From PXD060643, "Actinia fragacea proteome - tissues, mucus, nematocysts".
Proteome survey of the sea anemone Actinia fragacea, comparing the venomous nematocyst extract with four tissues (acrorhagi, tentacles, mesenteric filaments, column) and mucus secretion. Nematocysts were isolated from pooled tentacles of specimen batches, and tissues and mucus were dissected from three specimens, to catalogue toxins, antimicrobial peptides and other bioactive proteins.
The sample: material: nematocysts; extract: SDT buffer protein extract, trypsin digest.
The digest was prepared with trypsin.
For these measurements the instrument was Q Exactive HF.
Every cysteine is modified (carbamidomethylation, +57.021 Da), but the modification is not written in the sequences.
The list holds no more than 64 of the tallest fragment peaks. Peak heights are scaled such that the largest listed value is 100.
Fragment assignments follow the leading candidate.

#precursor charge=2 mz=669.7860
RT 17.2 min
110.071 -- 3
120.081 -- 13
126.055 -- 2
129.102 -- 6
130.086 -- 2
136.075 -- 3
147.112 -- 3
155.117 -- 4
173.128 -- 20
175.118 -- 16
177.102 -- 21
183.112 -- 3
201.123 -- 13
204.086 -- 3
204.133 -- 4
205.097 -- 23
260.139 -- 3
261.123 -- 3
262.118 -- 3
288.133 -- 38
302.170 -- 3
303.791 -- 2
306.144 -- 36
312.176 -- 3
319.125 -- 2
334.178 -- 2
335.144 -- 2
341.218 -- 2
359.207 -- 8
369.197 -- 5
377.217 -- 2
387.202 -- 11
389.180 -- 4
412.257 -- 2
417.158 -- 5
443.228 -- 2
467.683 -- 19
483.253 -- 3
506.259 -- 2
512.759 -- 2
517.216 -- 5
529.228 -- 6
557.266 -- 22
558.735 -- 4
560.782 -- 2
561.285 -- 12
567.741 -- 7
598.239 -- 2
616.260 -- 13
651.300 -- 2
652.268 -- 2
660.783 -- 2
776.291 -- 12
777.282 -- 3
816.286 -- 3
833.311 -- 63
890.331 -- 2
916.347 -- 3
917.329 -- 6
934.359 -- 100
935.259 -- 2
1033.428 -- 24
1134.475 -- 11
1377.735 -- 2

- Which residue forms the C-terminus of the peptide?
  Arginine, i.e. R.

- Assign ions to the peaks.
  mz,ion
175.12,y1
312.18,y2
369.20,y3
529.23,y4
616.26,y5
776.29,y6
833.31,y7
417.16,y7²⁺
934.36,y8
467.68,y8²⁺
1033.43,y9
517.22,y9²⁺
1134.48,y10
567.74,y10²⁺
205.10,b2
306.14,b3
506.26,b5
816.29,y7-NH3
916.35,y8-H2O
917.33,y8-NH3
558.74,y10-H2O²⁺
288.13,b3-H2O
387.20,b4-H2O
177.10,a2
660.78,parent-H2O²⁺
173.13,TV-CO internal
183.11,TV-H2O internal
201.12,TV internal
302.17,TVT internal
110.07,H immonium
120.08,F immonium

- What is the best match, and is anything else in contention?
  1) GFTVTGCSCGHR (confidence 99%)

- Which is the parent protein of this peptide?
  Collagen alpha-1(XIII) chain-like (LOC116304835, A0A6P8IWS6, Actinia tenebrosa), residues 213 to 224.

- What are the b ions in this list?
  b2, b3 and b5.